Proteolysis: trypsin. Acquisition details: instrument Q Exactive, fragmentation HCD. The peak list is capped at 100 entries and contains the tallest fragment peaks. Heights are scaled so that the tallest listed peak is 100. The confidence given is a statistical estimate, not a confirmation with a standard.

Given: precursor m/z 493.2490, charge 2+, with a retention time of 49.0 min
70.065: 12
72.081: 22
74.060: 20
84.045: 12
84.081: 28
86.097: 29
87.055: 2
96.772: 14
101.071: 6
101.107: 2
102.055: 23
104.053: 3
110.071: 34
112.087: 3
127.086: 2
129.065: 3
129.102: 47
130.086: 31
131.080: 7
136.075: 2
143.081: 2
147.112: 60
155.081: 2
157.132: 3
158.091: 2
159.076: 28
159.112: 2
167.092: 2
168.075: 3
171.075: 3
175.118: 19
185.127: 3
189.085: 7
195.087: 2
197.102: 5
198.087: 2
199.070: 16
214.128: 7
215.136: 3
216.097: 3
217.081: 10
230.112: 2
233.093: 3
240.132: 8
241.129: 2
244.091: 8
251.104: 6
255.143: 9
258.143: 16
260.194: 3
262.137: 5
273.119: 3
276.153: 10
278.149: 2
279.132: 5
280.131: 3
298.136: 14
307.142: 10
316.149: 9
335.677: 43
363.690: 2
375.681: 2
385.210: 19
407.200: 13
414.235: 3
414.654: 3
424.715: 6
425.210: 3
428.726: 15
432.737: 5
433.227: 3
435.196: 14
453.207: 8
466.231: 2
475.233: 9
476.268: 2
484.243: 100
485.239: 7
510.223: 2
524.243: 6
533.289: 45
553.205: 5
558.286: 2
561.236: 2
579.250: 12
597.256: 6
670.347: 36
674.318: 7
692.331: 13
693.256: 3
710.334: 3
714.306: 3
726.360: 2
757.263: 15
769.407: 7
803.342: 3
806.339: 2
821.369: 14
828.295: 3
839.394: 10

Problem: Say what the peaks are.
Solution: y_1 at 147.112; y_2 at 276.153; y_4 at 476.268; y_5 at 533.289; y_6 at 670.347; y_6 2+ at 335.677; y_7 at 769.407; y_7 2+ at 385.210; y_8 2+ at 428.726; b_2 at 217.081; b_3 at 316.149; b_4 at 453.207; b_5 at 510.223; b_6 at 597.256; b_7 at 710.334; b_8 at 839.394; y_1-H2O at 129.102; y_1-NH3 at 130.086; y_2-H2O at 258.143; b_2-H2O at 199.070; b_3-H2O at 298.136; b_4-H2O at 435.196; b_6-H2O at 579.250; b_7-H2O at 692.331; b_8-H2O at 821.369; a_1 at 102.055; a_2 at 189.085; a_4 at 425.210; precursor-H2O 2+ at 484.243; int HG-CO at 167.092; int HG at 195.087; V immonium at 72.081; E-H2O immonium at 84.045; K-NH3 immonium at 84.081; L/I immonium at 86.097; K immonium at 101.107; H immonium at 110.071

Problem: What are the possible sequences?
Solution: ESVHGSIEK, probability 99%

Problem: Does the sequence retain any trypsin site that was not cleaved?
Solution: No, none.

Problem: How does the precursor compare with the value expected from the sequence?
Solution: The computed m/z is 493.2511; the error is therefore -4.2 ppm.

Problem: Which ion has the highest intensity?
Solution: m/z 484.243 corresponds to precursor-H2O 2+, i.e. the whole peptide after loss of water.